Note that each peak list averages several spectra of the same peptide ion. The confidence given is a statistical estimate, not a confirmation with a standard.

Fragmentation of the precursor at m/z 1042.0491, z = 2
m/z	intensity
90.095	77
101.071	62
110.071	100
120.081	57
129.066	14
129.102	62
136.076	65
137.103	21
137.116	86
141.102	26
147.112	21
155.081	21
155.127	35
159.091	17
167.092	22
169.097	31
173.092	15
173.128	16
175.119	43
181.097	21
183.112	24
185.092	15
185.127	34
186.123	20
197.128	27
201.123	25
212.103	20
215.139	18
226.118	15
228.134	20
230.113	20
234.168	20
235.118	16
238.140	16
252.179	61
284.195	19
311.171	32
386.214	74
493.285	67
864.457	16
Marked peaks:
- y1, 155.127
- y2, 252.179
- y5, 493.285
- b2, 201.123
- y1-H2O, 137.116
- y2-H2O, 234.168
- b2-H2O, 183.112
- b3-H2O, 311.171
- b17-NH3++, 864.457
- a2, 173.128
- Imm-Q, 101.071
- Imm-H, 110.071
Putative peptide: VTQLDEELGHVGLAQPGSPK(+8.01) 60%; else another sequence or form 40%

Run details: Organism of origin: Escherichia coli. Fragmentation used: HCD.